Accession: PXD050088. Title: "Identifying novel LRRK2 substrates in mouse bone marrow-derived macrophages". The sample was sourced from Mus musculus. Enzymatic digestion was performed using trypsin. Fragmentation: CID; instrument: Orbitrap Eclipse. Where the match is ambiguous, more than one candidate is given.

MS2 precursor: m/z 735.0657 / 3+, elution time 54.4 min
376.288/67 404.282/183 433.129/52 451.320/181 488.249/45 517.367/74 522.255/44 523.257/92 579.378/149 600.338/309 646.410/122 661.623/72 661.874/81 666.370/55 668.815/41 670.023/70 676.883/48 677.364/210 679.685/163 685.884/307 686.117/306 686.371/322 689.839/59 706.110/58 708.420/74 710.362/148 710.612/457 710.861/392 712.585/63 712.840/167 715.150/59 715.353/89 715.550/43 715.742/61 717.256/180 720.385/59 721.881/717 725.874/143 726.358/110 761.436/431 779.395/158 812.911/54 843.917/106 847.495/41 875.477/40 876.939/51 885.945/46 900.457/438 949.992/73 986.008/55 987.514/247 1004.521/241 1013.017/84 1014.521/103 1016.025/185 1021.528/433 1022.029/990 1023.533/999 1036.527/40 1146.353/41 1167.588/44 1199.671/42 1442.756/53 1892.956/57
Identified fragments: 721.881: y10++ | 900.457: y13++ | 761.436: b4 | 600.338: y8++ | 1004.521: b6 | 404.282: b1 | 451.320: y1 | 779.395: y11++ | 579.378: y3 | 646.410: b3 | 843.917: y12++ | 517.367: b2 | 708.420: y4 | 376.288: a1 | 812.911: b11++ | 1442.756: y10 | 876.939: b13++ | 1167.588: b7 | 1199.671: y8 | 847.495: y5-NH3 | 875.477: b5
Leading candidate: [TMTpro]-VIEDNEYTAREGAK[TMTpro] (high)
Precursor mass error: -1.1 ppm
Source protein: Tyrosine-protein kinase Lyn (Lyn, P25911)
Protein positions: 391-404
Protein's organism: Mus musculus
Observed mass: 2202.175 Da
Stretches of unproven order: T8-R10, G12-A13